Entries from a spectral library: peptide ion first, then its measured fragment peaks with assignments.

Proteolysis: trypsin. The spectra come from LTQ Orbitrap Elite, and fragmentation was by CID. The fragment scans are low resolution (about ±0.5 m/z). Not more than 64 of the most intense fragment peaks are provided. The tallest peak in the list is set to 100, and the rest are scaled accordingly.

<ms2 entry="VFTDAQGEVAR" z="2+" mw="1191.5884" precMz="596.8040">
<masses>219.1 246.2 247.1 345.3 348.3 416.3 445.3 455.6 463.1 465.0 473.9 483.4 506.4 511.6 516.3 524.4 528.1 530.0 531.3 532.4 533.4 534.3 538.3 539.2 547.5 564.6 565.4 567.6 570.6 574.7 575.7 579.2 579.8 580.4 585.0 588.0 588.9 637.4 642.4 644.3 659.4 660.4 662.4 663.4 710.4 721.3 730.5 731.5 809.5 810.4 830.6 845.4 846.5 848.6 849.6 929.6 930.6 931.7 932.5 943.5 946.5 947.5 948.6</masses>
<heights>5.5 2.1 4.7 4.0 2.2 1.0 1.2 1.2 1.4 4.9 11.5 2.2 1.2 1.3 1.5 1.0 1.1 1.2 15.1 4.4 1.0 3.0 1.2 1.7 5.3 1.6 3.0 1.2 1.1 1.4 2.3 11.2 2.5 1.8 1.6 100.0 3.9 1.0 1.2 1.3 9.4 2.7 4.9 1.5 3.1 1.0 5.9 2.4 3.3 1.0 1.3 7.3 3.4 2.7 1.2 1.2 1.7 1.4 1.6 3.0 25.9 11.8 1.2</heights>
<annotation>"" "y2+" "b2+" "y3+" "b3+" "" "" "" "" "" "y9++" "" "" "" "" "" "" "" "y5+" "y5+ iso1" "" "b5+" "" "" "y10++" "" "" "" "" "" "" "" "" "" "" "parent-H2O++" "" "" "" "" "y6+" "y6+ iso1" "b6+" "b6+ iso1" "" "" "y7+" "y7+ iso1" "" "" "" "y8+" "y8+ iso1" "b8+" "b8+ iso1" "" "" "" "" "" "y9+" "b9+" "b9+ iso1"</annotation>
</ms2>
Conf.: firm, 99%

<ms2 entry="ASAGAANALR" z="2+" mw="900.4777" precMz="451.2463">
<masses>159.0 169.1 175.1 212.1 217.1 245.1 269.1 271.2 287.1 288.2 301.1 323.2 329.9 340.1 358.2 359.3 365.4 372.2 380.0 383.3 387.0 393.6 394.4 395.3 398.2 401.1 407.2 411.3 415.6 416.3 419.0 420.0 424.0 428.6 429.4 433.3 434.3 439.1 442.0 442.8 473.3 486.4 487.4 500.3 530.4 543.5 544.4 553.5 561.2 589.3 600.3 601.4 614.4 615.5 657.4 658.3 659.4 671.5 672.5 710.5 727.4 742.5 743.5 788.5</masses>
<heights>3.2 2.2 5.6 6.8 2.8 2.3 3.6 2.3 4.0 6.0 2.8 2.4 5.9 9.0 11.4 5.5 3.0 43.8 2.0 3.4 5.6 2.9 2.7 2.3 3.3 5.2 1.9 6.0 15.1 3.4 2.5 2.7 3.8 2.5 16.0 20.0 2.7 4.3 100.0 13.3 16.0 6.7 2.0 2.1 2.5 2.5 35.0 7.1 2.3 2.0 8.8 2.5 2.6 12.7 12.7 5.4 2.4 6.0 25.9 2.3 3.1 11.9 18.9 2.7</heights>
<annotation>"" "" "" "b3-H2O+" "" "" "b4-H2O+" "y2-NH3+" "b4+" "y2+" "" "" "" "b5-H2O+" "b5+" "y3+" "" "y8++" "" "" "" "" "" "" "" "" "" "b6-H2O+" "" "" "" "" "" "" "" "" "" "" "parent-H2O++" "" "y4+" "" "" "" "" "b7+" "y5+" "" "" "" "" "" "b8+" "y6+" "" "" "" "" "y7+" "b9-NH3+" "b9+" "" "y8+" ""</annotation>
</ms2>
Conf.: firm, 99%

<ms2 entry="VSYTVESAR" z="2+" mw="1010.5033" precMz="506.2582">
<masses>159.1 175.0 187.1 219.1 246.1 265.1 271.2 276.2 332.1 333.1 354.1 388.5 400.2 404.2 405.4 413.2 423.3 427.5 433.3 434.4 442.2 445.8 447.8 448.9 451.2 456.7 460.5 462.2 467.4 470.5 471.3 473.5 474.3 475.3 483.5 484.4 488.1 489.1 494.3 497.1 497.9 514.4 532.2 550.2 561.3 621.6 623.8 625.4 644.5 661.6 662.3 679.3 692.6 701.7 733.4 734.4 748.4 783.3 807.5 825.4 826.4 827.5 854.4 912.4</masses>
<heights>2.7 4.0 7.5 2.0 2.6 2.6 2.0 2.9 9.3 10.1 2.5 2.2 3.1 5.3 2.3 28.4 2.2 3.3 9.5 3.7 4.4 2.7 4.8 3.2 6.5 4.2 3.3 38.9 3.1 2.6 3.3 3.2 5.0 2.9 2.2 4.1 23.6 16.4 5.4 100.0 6.3 3.6 12.2 9.4 23.0 1.9 1.9 2.0 2.7 2.9 29.1 3.3 2.0 2.4 1.9 3.3 2.1 3.4 3.0 46.2 3.8 2.2 2.9 10.7</heights>
<annotation>"a2+" "y1+" "b2+" "" "y2+" "" "" "" "b3-H2O+" "y3+" "" "" "" "" "" "y7++" "" "" "b4-H2O+" "b4-H2O+ iso1" "" "" "" "" "b4+" "y8++" "" "y4+" "" "" "" "" "" "" "" "" "" "" "" "parent-H2O++" "" "" "b5-H2O+" "b5+" "y5+" "" "" "" "" "" "y6+" "b6+" "" "" "" "" "" "" "" "y7+" "y7+ iso1" "" "" "y8+"</annotation>
</ms2>
Conf.: firm, 99%

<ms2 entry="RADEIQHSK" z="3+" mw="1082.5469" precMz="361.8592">
<masses>110.1 129.0 130.0 147.2 186.2 197.2 217.2 225.1 227.3 234.1 236.5 241.4 250.2 270.3 279.4 289.3 293.3 297.9 306.8 317.9 319.9 329.2 335.3 336.3 340.6 342.3 343.2 344.3 350.2 352.1 353.2 354.2 355.9 371.3 372.3 411.9 417.0 425.9 435.0 446.5 455.5 460.5 463.3 464.3 465.3 469.4 472.2 473.2 478.4 479.2 481.3 482.3 483.3 499.3 500.4 512.9 533.7 577.5 585.4 586.3 602.5 612.3 713.5 714.5</masses>
<heights>2.9 4.8 2.7 2.6 3.1 3.3 1.9 9.6 2.9 13.2 2.0 12.6 3.5 9.4 3.8 7.5 3.3 3.0 29.7 3.7 1.8 1.9 3.5 4.0 1.9 3.6 42.5 8.9 17.5 2.2 24.1 3.5 13.2 27.3 2.9 3.9 2.8 16.5 2.6 2.1 2.4 3.2 3.1 6.7 2.1 21.7 100.0 15.9 35.7 2.2 18.0 25.4 4.8 40.4 4.2 2.8 2.0 1.9 19.5 4.0 2.0 3.2 10.0 3.5</heights>
<annotation>"imm. H" "" "" "y1+" "" "" "" "" "" "y2+" "" "y4-H2O++" "y4++" "" "" "" "b5++" "" "y5++" "" "" "" "" "" "" "" "b3+" "" "" "" "y3-H2O+" "" "parent-H2O+++" "y3+" "y3+ iso1" "" "" "b7++" "" "" "" "" "" "y8++" "" "b8++" "b4+" "b4+ iso1" "" "" "y4-H2O+" "y4-NH3+" "y4-NH3+ iso1" "y4+" "y4+ iso1" "" "" "" "b5+" "b5+ iso1" "" "y5+" "b6+" "b6+ iso1"</annotation>
</ms2>
Conf.: good, 90%

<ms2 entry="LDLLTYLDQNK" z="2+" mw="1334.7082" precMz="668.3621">
<masses>342.2 372.2 409.3 425.2 427.3 455.3 487.3 504.3 528.4 538.3 545.3 554.4 555.5 556.4 559.0 583.3 588.4 597.1 600.4 603.3 606.5 617.4 623.7 630.3 632.6 635.1 636.0 637.7 640.6 641.8 646.6 647.7 650.2 651.1 652.5 656.0 659.3 659.9 701.4 714.7 719.5 735.2 758.7 763.3 779.7 780.5 789.7 804.6 814.5 832.4 833.8 836.5 857.4 863.5 864.5 878.8 881.5 908.0 908.8 917.9 947.6 994.6 1107.7 1189.7</masses>
<heights>25.7 4.3 7.3 9.2 8.7 13.6 6.1 33.0 5.3 12.9 24.6 9.7 4.4 15.7 5.9 5.1 4.5 5.8 9.7 4.7 4.3 29.7 5.4 6.1 5.7 4.8 5.2 5.1 5.4 5.3 5.1 7.2 27.8 12.6 6.4 16.3 29.8 7.2 14.7 4.6 14.8 4.9 4.2 10.4 4.9 60.0 5.3 6.2 13.2 16.5 4.3 4.8 4.3 4.6 6.2 4.3 100.0 4.9 7.4 4.5 11.3 26.3 13.2 6.3</heights>
<annotation>"b3+" "y3-NH3+" "" "" "a4+" "b4+" "y4-NH3+" "y4+" "" "b5-H2O+" "y9-H2O++" "y9++" "" "b5+" "" "" "" "" "y5-NH3+" "" "" "y5+" "" "" "" "" "" "" "" "" "" "" "" "" "" "" "parent-H2O++" "" "b6-H2O+" "" "b6+" "" "" "" "" "y6+" "" "" "b7-H2O+" "b7+" "" "" "" "y7-H2O+" "y7-NH3+" "" "y7+" "" "" "" "b8+" "y8+" "y9+" "b10+"</annotation>
</ms2>
Conf.: firm, 99%